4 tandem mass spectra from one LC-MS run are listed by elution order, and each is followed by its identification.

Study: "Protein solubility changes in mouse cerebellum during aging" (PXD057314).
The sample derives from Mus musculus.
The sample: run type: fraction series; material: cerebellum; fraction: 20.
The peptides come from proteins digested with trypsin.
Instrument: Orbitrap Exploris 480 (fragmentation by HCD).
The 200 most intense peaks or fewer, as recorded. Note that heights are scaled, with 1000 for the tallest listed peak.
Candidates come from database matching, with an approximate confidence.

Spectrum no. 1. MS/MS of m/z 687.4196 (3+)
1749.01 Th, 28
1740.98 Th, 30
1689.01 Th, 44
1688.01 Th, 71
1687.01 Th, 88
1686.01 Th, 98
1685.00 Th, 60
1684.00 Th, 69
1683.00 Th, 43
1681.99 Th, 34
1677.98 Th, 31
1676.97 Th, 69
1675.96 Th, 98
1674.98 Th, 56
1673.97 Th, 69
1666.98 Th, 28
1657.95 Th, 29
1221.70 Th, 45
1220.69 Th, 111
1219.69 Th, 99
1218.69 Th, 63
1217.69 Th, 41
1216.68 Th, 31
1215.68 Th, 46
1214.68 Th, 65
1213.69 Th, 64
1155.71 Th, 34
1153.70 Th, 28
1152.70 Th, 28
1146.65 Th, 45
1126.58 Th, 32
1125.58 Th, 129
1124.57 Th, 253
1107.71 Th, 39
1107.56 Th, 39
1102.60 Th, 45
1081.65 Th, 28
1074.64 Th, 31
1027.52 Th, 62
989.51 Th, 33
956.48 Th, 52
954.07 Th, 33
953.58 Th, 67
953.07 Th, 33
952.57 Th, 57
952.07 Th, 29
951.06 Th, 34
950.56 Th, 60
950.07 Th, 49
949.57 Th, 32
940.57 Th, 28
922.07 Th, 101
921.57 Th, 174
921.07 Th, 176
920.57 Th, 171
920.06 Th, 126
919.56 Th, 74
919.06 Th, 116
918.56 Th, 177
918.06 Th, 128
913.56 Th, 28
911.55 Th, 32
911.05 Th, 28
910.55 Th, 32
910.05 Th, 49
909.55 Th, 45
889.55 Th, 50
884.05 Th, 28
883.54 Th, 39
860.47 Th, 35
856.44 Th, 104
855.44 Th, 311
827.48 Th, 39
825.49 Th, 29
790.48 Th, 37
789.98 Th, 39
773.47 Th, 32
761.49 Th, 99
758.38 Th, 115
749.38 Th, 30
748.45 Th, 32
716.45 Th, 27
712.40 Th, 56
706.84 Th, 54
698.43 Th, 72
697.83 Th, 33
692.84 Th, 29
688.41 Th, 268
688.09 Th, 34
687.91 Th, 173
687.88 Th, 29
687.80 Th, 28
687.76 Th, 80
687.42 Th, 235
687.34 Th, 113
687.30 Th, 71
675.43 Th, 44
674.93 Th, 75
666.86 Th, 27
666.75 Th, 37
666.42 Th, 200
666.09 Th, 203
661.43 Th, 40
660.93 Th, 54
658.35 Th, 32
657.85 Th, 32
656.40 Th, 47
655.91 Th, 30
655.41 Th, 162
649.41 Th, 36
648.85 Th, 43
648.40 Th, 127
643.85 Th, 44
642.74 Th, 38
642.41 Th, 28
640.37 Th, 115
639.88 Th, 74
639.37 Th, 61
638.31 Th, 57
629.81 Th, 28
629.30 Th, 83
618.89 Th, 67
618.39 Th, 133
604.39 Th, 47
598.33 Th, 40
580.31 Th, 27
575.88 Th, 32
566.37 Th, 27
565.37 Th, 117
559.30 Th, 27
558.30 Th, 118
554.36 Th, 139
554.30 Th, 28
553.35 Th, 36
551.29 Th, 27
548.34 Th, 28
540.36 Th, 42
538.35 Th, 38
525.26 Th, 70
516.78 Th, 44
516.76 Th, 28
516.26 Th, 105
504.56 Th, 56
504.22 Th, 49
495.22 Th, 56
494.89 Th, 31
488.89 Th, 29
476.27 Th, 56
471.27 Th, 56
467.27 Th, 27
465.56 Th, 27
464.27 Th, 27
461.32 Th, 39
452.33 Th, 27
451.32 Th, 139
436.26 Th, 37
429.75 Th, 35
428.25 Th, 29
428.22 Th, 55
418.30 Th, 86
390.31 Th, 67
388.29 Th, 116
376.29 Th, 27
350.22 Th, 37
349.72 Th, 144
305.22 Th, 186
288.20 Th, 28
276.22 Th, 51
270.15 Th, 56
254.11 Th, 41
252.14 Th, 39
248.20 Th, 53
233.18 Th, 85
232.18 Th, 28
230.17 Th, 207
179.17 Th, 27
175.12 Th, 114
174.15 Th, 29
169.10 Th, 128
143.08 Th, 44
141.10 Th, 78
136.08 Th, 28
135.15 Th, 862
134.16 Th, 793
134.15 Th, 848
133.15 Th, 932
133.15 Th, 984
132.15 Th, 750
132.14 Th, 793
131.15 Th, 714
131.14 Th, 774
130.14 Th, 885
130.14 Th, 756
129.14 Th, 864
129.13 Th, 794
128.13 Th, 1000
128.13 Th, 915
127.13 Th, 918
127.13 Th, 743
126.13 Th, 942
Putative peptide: [+304.2071]-IK[+304.2071]QEQLM[+15.9949]NK[+304.2071]
Certainty: 0.90
Matched peaks: reporter ion (126.13), reporter ion (127.13), reporter ion (127.13), reporter ion (128.13), reporter ion (128.13), reporter ion (129.13), reporter ion (129.14), reporter ion (130.14), reporter ion (130.14), reporter ion (131.14), reporter ion (131.15), reporter ion (132.14), reporter ion (132.15), reporter ion (133.15), reporter ion (133.15), reporter ion (134.15), reporter ion (134.16), reporter ion (135.15), intact tag (305.22), a1 (390.31), b1 (418.30), y1 (451.32), y1 13C (452.33), y2-NH3 (548.34), b4(2+) (554.36), y2 (565.37), y2 13C (566.37), b5(2+) (618.39), b5(2+) 13C (618.89), y3-CH4SO (648.40), y3-CH4SO 13C (649.41), p-CH4SO(3+) (666.09), p-CH4SO(3+) 13C (666.42), p-CH4SO(3+) 13C2 (666.75), b6(2+) (674.93), b6(2+) 13C (675.43), p(3+) (687.42), p(3+) 13C (687.76), y3 (712.40), b7(2+) (748.45), y4-CH4SO (761.49), y4 (825.49), y5-CH4SO (889.55), b4 (1107.71), y7-CH4SO (1146.65)

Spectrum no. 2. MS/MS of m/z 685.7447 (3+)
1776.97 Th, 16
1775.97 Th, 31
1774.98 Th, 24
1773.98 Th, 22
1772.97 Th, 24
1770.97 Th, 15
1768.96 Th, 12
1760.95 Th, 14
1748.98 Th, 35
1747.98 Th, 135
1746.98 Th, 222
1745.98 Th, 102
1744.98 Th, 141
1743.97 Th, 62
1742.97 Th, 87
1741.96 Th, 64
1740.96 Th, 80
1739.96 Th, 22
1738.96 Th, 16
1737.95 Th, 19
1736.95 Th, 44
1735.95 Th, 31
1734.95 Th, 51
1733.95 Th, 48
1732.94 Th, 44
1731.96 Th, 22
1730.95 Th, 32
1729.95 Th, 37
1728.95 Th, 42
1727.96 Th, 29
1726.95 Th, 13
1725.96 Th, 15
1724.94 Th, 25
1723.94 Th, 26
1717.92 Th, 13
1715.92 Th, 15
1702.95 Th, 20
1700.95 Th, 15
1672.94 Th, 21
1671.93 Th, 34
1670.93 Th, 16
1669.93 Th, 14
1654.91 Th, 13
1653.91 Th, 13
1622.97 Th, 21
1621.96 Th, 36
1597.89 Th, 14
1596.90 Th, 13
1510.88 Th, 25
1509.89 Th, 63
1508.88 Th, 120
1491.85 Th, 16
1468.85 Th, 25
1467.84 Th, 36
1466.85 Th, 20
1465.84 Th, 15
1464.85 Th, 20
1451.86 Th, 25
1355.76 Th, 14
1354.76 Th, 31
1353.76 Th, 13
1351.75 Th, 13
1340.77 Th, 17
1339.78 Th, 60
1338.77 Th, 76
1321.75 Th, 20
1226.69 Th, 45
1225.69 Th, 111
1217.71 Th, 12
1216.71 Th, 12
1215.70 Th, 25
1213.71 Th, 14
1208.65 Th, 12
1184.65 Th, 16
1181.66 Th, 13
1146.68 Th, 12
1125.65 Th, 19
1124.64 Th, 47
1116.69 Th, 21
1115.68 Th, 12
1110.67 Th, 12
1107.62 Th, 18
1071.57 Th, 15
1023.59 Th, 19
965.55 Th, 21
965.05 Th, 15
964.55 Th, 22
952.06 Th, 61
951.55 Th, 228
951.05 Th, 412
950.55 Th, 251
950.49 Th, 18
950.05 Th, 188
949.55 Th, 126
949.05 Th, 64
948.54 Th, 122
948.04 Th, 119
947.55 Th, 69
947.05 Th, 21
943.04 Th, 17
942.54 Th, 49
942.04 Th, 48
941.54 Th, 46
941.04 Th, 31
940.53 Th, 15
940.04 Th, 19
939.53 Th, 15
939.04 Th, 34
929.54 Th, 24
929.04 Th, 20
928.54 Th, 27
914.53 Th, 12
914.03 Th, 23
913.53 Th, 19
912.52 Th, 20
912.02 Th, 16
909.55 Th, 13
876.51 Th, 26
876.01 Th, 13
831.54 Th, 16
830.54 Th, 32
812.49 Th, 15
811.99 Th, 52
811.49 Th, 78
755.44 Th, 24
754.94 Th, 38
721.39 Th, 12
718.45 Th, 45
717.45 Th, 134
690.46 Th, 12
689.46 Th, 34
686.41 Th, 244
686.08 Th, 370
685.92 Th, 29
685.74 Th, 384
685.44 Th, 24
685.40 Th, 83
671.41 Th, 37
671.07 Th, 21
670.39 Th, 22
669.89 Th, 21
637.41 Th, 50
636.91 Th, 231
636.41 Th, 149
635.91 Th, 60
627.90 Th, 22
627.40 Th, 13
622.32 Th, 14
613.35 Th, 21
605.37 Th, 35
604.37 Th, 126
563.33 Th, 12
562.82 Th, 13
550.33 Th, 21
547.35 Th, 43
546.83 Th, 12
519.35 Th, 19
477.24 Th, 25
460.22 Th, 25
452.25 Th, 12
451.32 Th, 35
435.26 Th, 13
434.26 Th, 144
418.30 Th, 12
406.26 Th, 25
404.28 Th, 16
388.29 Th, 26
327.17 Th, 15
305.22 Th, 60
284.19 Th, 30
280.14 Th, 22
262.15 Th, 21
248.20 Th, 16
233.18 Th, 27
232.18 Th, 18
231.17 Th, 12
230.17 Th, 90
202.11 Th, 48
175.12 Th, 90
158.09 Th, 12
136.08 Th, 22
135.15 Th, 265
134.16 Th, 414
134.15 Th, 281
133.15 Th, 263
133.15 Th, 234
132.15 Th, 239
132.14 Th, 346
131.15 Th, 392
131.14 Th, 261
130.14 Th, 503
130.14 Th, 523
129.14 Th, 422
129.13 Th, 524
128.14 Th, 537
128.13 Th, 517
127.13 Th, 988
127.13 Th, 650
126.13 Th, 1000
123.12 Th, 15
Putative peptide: [+304.2071]-EIGILTTNK[+304.2071]NTSR
Certainty: 0.99
Matched peaks: reporter ion (126.13), reporter ion (127.13), reporter ion (127.13), reporter ion (128.13), reporter ion (128.14), reporter ion (129.13), reporter ion (129.14), reporter ion (130.14), reporter ion (130.14), reporter ion (131.14), reporter ion (131.15), reporter ion (132.14), reporter ion (132.15), reporter ion (133.15), reporter ion (133.15), reporter ion (134.15), reporter ion (134.16), reporter ion (135.15), y1-NH3 (158.09), y1 (175.12), y2 (262.15), intact tag (305.22), a1 (406.26), b1 (434.26), b1 13C (435.26), y4-NH3 (460.22), y4 (477.24), a2 (519.35), b2 (547.35), y7(2+) (562.82), y7(2+) 13C (563.33), b3 (604.37), b3 13C (605.37), y8(2+) (613.35), y9(2+) (669.89), y9(2+) 13C (670.39), p(3+) (685.74), p(3+) 13C (686.08), p(3+) 13C2 (686.41), a4 (689.46), a4 13C (690.46), b4 (717.45), b4 13C (718.45), y11(2+) (754.94), y11(2+) 13C (755.44), y12(2+) (811.49), y12(2+) 13C (811.99), y12(2+) 13C2 (812.49), b5 (830.54), b5 13C (831.54), y5 (909.55), y6 (1023.59), y7-NH3 (1107.62), y7 (1124.64), y7 13C (1125.65), b8 (1146.68), y8-NH3 (1208.65), y8 (1225.69), y8 13C (1226.69), y9-NH3 (1321.75), y9 (1338.77), y9 13C (1339.78), y9 13C2 (1340.77), y10 (1451.86), y11-NH3 (1491.85), y11 (1508.88), y11 13C (1509.89), y11 13C2 (1510.88), y12 (1621.96), y12 13C (1622.97)

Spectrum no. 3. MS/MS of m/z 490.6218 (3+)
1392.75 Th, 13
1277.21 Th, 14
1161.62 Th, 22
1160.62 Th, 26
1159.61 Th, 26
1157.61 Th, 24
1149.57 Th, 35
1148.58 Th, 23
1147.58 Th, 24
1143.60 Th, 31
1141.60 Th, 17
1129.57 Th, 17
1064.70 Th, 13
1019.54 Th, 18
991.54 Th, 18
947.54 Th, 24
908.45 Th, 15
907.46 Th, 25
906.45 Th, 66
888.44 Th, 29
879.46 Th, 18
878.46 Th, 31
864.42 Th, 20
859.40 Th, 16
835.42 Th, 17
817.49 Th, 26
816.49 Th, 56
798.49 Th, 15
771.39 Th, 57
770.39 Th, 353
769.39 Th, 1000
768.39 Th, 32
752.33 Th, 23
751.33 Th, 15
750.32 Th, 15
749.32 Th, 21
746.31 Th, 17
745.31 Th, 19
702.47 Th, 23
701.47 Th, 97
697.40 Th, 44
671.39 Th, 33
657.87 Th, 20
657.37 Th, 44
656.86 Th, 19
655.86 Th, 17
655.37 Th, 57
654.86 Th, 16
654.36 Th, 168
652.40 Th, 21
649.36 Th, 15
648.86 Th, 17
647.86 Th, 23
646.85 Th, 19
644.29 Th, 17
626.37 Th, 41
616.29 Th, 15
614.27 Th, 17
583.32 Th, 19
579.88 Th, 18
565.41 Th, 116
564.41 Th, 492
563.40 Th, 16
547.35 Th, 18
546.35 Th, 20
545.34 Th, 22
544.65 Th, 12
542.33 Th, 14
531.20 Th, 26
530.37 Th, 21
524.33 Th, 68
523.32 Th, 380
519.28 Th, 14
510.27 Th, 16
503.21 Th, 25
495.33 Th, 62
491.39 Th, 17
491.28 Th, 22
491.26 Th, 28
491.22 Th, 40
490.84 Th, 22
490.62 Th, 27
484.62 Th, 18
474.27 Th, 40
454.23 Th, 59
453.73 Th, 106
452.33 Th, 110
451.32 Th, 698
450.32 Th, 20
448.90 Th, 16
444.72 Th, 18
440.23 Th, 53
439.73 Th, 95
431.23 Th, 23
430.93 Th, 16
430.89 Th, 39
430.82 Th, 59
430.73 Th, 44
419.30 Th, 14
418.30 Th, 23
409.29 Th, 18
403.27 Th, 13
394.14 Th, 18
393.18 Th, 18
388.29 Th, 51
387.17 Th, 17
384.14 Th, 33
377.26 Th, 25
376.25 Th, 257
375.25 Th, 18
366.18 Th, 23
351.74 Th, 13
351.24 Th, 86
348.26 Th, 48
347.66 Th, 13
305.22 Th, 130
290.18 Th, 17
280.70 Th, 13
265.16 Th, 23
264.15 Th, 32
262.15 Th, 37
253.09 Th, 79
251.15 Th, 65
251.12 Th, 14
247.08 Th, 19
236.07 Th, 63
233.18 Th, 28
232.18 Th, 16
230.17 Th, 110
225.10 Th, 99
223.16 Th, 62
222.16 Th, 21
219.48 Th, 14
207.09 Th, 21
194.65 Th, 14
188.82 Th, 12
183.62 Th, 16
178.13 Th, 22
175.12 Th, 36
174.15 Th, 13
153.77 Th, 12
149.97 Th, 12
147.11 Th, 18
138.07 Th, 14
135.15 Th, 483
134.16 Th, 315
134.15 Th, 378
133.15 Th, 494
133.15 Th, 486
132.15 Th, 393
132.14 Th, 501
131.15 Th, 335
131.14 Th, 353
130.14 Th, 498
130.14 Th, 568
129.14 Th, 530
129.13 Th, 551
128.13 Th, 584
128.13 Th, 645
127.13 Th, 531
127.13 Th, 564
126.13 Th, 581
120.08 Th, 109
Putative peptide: [+304.2071]-AFMDHLK[+304.2071]
Certainty: 0.99
Matched peaks: immonium F (120.08), reporter ion (126.13), reporter ion (127.13), reporter ion (127.13), reporter ion (128.13), reporter ion (128.13), reporter ion (129.13), reporter ion (129.14), reporter ion (130.14), reporter ion (130.14), reporter ion (131.14), reporter ion (131.15), reporter ion (132.14), reporter ion (132.15), reporter ion (133.15), reporter ion (133.15), reporter ion (134.15), reporter ion (134.16), reporter ion (135.15), int. HL-CO (223.16), int. DH-CO (225.10), int. MD (247.08), int. HL (251.15), int. DH (253.09), intact tag (305.22), a1 (348.26), y3(2+) (351.24), y3(2+) 13C (351.74), int. DHL (366.18), b1 (376.25), b1 13C (377.26), int. MDH (384.14), int. FMD (394.14), b5-H2O(2+) (444.72), y1 (451.32), y1 13C (452.33), b5(2+) (453.73), b5(2+) 13C (454.23), y5(2+) (474.27), p-H2O(3+) (484.62), p(3+) (490.62), a2 (495.33), b6(2+) (510.27), b2 (523.32), b2 13C (524.33), int. FMDH (531.20), y2 (564.41), y2 13C (565.41), a3 (626.37), b3 (654.36), b3 13C (655.37), y3 (701.47), y3 13C (702.47), b4 (769.39), b4 13C (770.39), b4 13C2 (771.39), y4 (816.49), y4 13C (817.49), a5 (878.46), a5 13C (879.46), b5-H2O (888.44), b5 (906.45), b5 13C (907.46), b5 13C2 (908.45), y5 (947.54), a6 (991.54), b6 (1019.54)

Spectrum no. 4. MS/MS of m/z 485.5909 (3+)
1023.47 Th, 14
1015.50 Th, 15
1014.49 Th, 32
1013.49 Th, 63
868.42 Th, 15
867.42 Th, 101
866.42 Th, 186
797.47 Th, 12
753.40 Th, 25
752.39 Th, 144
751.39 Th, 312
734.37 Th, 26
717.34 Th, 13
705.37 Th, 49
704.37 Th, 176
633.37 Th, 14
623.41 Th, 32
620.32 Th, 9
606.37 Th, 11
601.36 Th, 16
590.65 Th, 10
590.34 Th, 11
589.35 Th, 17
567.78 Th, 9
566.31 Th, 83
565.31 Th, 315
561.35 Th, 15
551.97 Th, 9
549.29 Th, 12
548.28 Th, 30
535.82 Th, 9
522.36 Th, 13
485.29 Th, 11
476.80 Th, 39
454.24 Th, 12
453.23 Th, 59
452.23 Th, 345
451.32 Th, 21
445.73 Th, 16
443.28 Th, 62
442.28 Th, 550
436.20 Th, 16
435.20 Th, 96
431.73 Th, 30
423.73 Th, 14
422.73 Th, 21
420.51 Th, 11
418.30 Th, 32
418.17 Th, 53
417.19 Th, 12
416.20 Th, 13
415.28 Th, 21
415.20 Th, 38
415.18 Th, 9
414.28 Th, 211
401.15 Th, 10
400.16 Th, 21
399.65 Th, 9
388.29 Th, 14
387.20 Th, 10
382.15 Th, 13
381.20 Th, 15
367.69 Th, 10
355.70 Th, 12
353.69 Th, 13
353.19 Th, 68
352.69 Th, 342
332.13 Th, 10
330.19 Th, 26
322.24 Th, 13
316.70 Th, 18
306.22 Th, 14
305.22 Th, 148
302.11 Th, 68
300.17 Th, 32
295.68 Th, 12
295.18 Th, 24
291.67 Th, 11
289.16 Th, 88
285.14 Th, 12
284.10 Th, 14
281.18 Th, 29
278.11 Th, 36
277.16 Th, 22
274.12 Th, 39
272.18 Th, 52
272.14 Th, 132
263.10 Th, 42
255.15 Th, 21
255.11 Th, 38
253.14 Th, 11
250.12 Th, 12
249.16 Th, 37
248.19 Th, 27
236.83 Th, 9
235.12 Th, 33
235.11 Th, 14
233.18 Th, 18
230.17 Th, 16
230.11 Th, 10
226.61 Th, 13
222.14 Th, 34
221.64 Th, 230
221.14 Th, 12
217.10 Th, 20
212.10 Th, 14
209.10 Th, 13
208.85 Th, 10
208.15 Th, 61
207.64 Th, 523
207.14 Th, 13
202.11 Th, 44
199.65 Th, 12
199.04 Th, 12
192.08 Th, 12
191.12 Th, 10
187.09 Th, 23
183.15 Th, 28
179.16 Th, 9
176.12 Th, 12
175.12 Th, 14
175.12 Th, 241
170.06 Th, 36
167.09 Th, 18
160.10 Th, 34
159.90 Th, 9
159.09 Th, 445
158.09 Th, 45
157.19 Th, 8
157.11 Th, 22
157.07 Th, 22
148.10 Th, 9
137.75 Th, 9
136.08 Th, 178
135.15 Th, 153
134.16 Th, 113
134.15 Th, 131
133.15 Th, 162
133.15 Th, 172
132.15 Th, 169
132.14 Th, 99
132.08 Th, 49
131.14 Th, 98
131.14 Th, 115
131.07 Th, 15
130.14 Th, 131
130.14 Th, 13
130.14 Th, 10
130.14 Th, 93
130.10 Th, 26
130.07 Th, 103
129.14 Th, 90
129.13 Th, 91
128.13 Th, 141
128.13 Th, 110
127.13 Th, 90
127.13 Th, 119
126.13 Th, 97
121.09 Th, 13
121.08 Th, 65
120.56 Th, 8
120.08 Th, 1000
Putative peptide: [+304.2071]-HFDWLYNR
Certainty: 0.99
Matched peaks: immonium F (120.08), immonium F 13C (121.08), reporter ion (126.13), reporter ion (127.13), reporter ion (127.13), reporter ion (128.13), reporter ion (128.13), reporter ion (129.13), reporter ion (129.14), reporter ion (130.14), reporter ion (130.14), reporter ion (130.14), reporter ion (130.14), reporter ion (131.14), reporter ion (131.14), reporter ion (132.14), reporter ion (132.15), reporter ion (133.15), reporter ion (133.15), reporter ion (134.15), reporter ion (134.16), reporter ion (135.15), immonium Y (136.08), y1-H2O (157.11), y1-NH3 (158.09), immonium W (159.09), immonium W 13C (160.10), y1 (175.12), y1 13C (176.12), b1(2+) (221.64), b1(2+) 13C (222.14), int. FD-CO (235.11), int. LY-CO (249.16), int. YN-CO (250.12), int. FD (263.10), y2-NH3 (272.14), int. WL-CO (272.18), int. DW-CO (274.12), int. LY (277.16), int. YN (278.11), y2 (289.16), b2(2+) (295.18), b2(2+) 13C (295.68), int. WL (300.17), int. DW (302.11), intact tag (305.22), intact tag 13C (306.22), b3(2+) (352.69), b3(2+) 13C (353.19), b3(2+) 13C2 (353.69), y5-NH3(2+) (367.69), a1 (414.28), int. DWL (415.20), a1 13C (415.28), int. DWL 13C (416.20), y3-NH3 (435.20), y3-NH3 13C (436.20), b1 (442.28), b1 13C (443.28), b4(2+) (445.73), y3 (452.23), y3 13C (453.23), y3 13C2 (454.24), y4-NH3 (548.28), y4-NH3 13C (549.29), a2 (561.35), y4 (565.31), y4 13C (566.31), b2 (589.35), b2 13C (590.34), b3 (704.37), b3 13C (705.37), y5-NH3 (734.37), y5 (751.39), y5 13C (752.39), y5 13C2 (753.40), y6 (866.42), y6 13C (867.42), y6 13C2 (868.42), y7 (1013.49), y7 13C (1014.49), y7 13C2 (1015.50)